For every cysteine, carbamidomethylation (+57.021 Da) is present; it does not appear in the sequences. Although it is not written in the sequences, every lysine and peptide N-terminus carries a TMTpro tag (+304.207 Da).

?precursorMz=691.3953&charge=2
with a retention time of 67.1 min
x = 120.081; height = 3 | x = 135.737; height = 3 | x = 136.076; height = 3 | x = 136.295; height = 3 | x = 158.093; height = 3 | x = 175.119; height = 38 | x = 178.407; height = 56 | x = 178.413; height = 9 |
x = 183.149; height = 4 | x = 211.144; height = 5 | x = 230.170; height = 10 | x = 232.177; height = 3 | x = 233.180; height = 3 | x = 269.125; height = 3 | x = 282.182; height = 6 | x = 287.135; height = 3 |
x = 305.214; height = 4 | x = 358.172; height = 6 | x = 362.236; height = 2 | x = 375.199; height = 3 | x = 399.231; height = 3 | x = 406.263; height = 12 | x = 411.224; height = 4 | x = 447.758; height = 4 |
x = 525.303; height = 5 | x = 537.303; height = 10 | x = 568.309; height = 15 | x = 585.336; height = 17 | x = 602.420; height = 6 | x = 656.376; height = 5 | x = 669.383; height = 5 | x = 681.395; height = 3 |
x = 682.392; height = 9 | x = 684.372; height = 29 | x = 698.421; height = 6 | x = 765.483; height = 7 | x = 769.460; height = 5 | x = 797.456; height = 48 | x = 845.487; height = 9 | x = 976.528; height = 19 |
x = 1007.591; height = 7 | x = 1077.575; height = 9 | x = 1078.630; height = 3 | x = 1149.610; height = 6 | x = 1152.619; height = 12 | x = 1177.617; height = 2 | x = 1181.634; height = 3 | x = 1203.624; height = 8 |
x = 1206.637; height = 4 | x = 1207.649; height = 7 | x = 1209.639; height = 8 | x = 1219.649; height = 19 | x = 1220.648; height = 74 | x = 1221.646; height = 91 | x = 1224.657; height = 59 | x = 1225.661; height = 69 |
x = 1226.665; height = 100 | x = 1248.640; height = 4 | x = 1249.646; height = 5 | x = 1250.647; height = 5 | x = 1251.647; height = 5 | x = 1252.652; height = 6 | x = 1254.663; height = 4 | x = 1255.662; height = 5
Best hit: TMFLPLAER, probability 99%
Formula: C57[13C]7H105N13[15N]2O16S
Precursor mass error: +0.0 ppm
Intensity explained: 30%
Organism: Homo sapiens
Measured neutral mass: 1380.776 Da
Order taken from the database: P5-L6
Marked peaks:
x = 120.081; height = 3; id = immonium F | x = 135.737; height = 3; id = unknown | x = 136.076; height = 3; id = unknown | x = 136.295; height = 3; id = unknown | x = 158.093; height = 3; id = y1-NH3+ | x = 175.119; height = 38; id = y1+ | x = 178.407; height = 56; id = unknown | x = 178.413; height = 9; id = unknown |
x = 183.149; height = 4; id = unknown | x = 211.144; height = 5; id = unknown | x = 230.170; height = 10; id = unknown | x = 232.177; height = 3; id = unknown | x = 233.180; height = 3; id = unknown | x = 269.125; height = 3; id = unknown | x = 282.182; height = 6; id = int. PLA | x = 287.135; height = 3; id = y2-NH3+ |
x = 305.214; height = 4; id = whole tag | x = 358.172; height = 6; id = y3-NH3+ | x = 362.236; height = 2; id = unknown | x = 375.199; height = 3; id = y3+ | x = 399.231; height = 3; id = unknown | x = 406.263; height = 12; id = b1+ | x = 411.224; height = 4; id = int. PLAE | x = 447.758; height = 4; id = unknown |
x = 525.303; height = 5; id = unknown | x = 537.303; height = 10; id = b2+ | x = 568.309; height = 15; id = y5-NH3+ | x = 585.336; height = 17; id = y5+ | x = 602.420; height = 6; id = unknown | x = 656.376; height = 5; id = a3+ | x = 669.383; height = 5; id = unknown | x = 681.395; height = 3; id = y6-NH3+ |
x = 682.392; height = 9; id = p-H2O++ | x = 684.372; height = 29; id = b3+ | x = 698.421; height = 6; id = y6+ | x = 765.483; height = 7; id = unknown | x = 769.460; height = 5; id = a4+ | x = 797.456; height = 48; id = b4+ | x = 845.487; height = 9; id = y7+ | x = 976.528; height = 19; id = y8+ |
x = 1007.591; height = 7; id = b6+ | x = 1077.575; height = 9; id = unknown | x = 1078.630; height = 3; id = b7+ | x = 1149.610; height = 6; id = unknown | x = 1152.619; height = 12; id = unknown | x = 1177.617; height = 2; id = unknown | x = 1181.634; height = 3; id = unknown | x = 1203.624; height = 8; id = unknown |
x = 1206.637; height = 4; id = unknown | x = 1207.649; height = 7; id = unknown | x = 1209.639; height = 8; id = unknown | x = 1219.649; height = 19; id = unknown | x = 1220.648; height = 74; id = unknown | x = 1221.646; height = 91; id = unknown | x = 1224.657; height = 59; id = unknown | x = 1225.661; height = 69; id = unknown |
x = 1226.665; height = 100; id = unknown | x = 1248.640; height = 4; id = unknown | x = 1249.646; height = 5; id = unknown | x = 1250.647; height = 5; id = unknown | x = 1251.647; height = 5; id = unknown | x = 1252.652; height = 6; id = unknown | x = 1254.663; height = 4; id = unknown | x = 1255.662; height = 5; id = unknown

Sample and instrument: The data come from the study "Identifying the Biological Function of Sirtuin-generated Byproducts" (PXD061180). The analysed material came from Homo sapiens. Recorded for this sample: strain: HCT116; material: cell lysate; extract: soluble fraction after 48-58 °C heat gradient; multiplexed treatments: water control, O-acetyl-ADP-ribose, ADP-ribose, nicotinamide, NAD, AMP (1 mM each). Peptides were generated by digestion with trypsin. Fragmentation: HCD; instrument: Orbitrap Fusion Lumos.